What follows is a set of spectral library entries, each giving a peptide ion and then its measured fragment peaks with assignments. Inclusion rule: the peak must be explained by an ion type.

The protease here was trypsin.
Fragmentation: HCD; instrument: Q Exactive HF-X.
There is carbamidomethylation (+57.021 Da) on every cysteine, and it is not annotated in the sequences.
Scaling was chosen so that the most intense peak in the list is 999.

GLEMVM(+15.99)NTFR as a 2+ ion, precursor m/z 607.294
102.057(313) <imm E>
104.055(55) <imm M>
120.083(837) <imm F>
143.120(999) <a2>
171.115(678) <b2>
175.122(180) <y1>
233.099(72) <internal EM-CO>
243.137(180) <internal LE>
261.093(82) <internal EM>
300.160(367) <b3>
322.192(102) <y2>
374.178(60) <internal LEM>
392.199(99) <y6++>
423.242(76) <y3>
431.202(55) <b4>
520.260(54) <y4-NH3>
537.286(242) <y4>
620.325(214) <y5-CH4SO>
684.323(413) <y5>
719.394(251) <y6-CH4SO>
783.392(373) <y6>
850.435(256) <y7-CH4SO>
914.431(330) <y7>
979.482(183) <y8-CH4SO>
1043.478(257) <y8>
Chance of being right: 90%

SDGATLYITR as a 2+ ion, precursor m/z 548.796
136.077(221) <imm Y>
175.074(341) <a2>
175.121(383) <y1>
203.069(512) <b2>
260.091(723) <b3>
276.170(171) <y2>
389.255(338) <y3>
552.321(988) <y4>
665.405(629) <y5>
766.456(999) <y6>
837.499(151) <y7>
894.515(713) <y8>
Chance of being right: 90%

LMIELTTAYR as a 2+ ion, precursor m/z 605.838
104.055(79) <imm M>
136.078(126) <imm Y>
175.122(192) <y1>
217.140(999) <a2>
245.135(781) <b2>
297.160(129) <y5-H2O++>
356.224(89) <internal IEL>
358.221(83) <b3>
374.178(78) <internal MIE>
409.224(69) <y3>
487.267(87) <b4>
510.274(181) <y4>
611.324(470) <y5>
724.409(621) <y6>
853.453(815) <y7>
966.539(843) <y8>
1097.583(97) <y9>
Chance of being right: 99%